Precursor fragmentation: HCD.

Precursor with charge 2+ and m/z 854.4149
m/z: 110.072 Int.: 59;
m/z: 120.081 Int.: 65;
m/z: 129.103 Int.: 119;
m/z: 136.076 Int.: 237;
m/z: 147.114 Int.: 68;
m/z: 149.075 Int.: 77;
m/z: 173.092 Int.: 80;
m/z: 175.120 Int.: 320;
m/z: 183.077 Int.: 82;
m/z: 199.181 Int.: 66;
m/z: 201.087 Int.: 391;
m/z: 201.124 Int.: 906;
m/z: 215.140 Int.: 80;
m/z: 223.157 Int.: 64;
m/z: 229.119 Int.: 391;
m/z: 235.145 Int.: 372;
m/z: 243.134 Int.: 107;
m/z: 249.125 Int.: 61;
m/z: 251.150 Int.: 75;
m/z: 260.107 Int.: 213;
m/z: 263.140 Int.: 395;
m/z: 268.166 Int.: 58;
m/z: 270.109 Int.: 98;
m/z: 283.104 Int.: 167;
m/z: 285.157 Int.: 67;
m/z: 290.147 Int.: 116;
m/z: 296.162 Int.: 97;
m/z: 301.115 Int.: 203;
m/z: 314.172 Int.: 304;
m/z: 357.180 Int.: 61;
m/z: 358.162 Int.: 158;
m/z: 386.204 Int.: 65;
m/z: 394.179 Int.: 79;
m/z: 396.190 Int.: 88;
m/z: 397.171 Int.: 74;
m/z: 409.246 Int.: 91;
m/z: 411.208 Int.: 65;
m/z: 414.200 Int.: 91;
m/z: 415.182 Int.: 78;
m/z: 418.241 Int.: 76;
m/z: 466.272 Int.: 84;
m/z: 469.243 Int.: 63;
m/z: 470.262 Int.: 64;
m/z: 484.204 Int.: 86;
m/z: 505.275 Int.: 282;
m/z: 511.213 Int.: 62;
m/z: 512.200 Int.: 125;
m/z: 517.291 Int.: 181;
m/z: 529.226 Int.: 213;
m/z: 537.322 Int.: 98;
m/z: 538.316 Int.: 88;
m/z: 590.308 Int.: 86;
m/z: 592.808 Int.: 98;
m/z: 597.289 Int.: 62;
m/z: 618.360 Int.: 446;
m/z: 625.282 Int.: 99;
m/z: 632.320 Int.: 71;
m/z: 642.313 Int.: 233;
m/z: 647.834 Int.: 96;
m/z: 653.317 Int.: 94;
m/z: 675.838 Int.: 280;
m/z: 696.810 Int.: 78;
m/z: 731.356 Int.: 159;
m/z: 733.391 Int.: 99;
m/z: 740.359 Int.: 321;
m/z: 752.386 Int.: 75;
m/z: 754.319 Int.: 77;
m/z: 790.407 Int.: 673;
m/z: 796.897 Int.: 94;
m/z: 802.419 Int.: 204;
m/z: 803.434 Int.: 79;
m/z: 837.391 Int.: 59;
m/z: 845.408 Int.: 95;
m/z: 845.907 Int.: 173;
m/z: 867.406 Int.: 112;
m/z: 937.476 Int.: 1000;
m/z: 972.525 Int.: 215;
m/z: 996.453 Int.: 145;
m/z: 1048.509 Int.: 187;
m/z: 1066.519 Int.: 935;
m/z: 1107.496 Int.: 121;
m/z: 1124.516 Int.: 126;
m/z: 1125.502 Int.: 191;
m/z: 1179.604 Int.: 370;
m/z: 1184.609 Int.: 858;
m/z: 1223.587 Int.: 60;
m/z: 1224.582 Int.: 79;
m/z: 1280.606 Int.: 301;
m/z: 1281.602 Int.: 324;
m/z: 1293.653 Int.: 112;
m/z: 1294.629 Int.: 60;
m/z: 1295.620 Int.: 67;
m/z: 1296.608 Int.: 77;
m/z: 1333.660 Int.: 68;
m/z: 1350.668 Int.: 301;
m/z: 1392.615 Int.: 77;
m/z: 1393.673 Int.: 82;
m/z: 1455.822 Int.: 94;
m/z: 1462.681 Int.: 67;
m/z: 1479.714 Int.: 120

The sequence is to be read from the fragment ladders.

Precursor record: m/z 854.4149 | charge 2+ | neutral mass 1706.815 Da.

y series, reading in from the C-terminus, initial value water plus a proton (19.018):
y1 175.120: +156.102 = R
y2 290.147: +115.027 = D
y3 418.241: +128.094 = K
y4 505.275: +87.034 = S
y5 618.360: +113.085 = L/I
y6 733.391: +115.031 = D
y7 790.407: +57.016 = G
y8 937.476: +147.069 = F
y9 1066.519: +129.043 = E
y10 1179.604: +113.085 = L/I
y11 1293.653: +114.049 = N
y12 1350.668: +57.015 = G
y13 1479.714: +129.046 = E
The whole peptide (MH+) lies 228.11 above the last y ion, matching a gap, perhaps D + L/I, or E + V, or M + P

b-ion series, N-terminus onward, starting at 1.007 (a proton):
b2 229.119: +228.112 = a gap, perhaps D + L/I, or E + V, or M + P
b3 358.162: +129.043 = E
b4 415.182: +57.020 = G
b5 529.226: +114.044 = N
b6 642.313: +113.087 = L/I

These singly charged ions give only part of the sequence: [gap 228.112]EGNLEFGDLSKDR. L is written for L/I.

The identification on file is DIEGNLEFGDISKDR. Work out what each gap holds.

- DI: calculated 228.111, observed 228.112
The whole peptide comes to 1706.811 Da, against 1706.815 measured.

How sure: confident, 99%
Peaks accounted for: 175.120 = y1 | 290.147 = y2 | 418.241 = y3 | 505.275 = y4 | 618.360 = y5 | 733.391 = y6 | 790.407 = y7 | 937.476 = y8 | 469.243 = y8^2 | 1066.519 = y9 | 1179.604 = y10 | 590.308 = y10^2 | 1293.653 = y11 | 1350.668 = y12 | 675.838 = y12^2 | 1479.714 = y13 | 740.359 = y13^2 | 796.897 = y14^2 | 229.119 = b2 | 358.162 = b3 | 415.182 = b4 | 529.226 = b5 | 642.313 = b6 | 1048.509 = y9-H2O | 1462.681 = y13-NH3 | 731.356 = y13-H2O^2 | 397.171 = b4-H2O | 511.213 = b5-H2O | 512.200 = b5-NH3 | 625.282 = b6-NH3 | 201.124 = a2 | 845.408 = p-H2O^2 | 845.907 = p-NH3^2 | 215.140 = int. IE-CO | 243.134 = int. IE | 283.104 = int. EGN-H2O | 285.157 = int. GNL | 301.115 = int. EGN | 357.180 = int. NLE | 414.200 = int. IEGN | 120.081 = imm(F)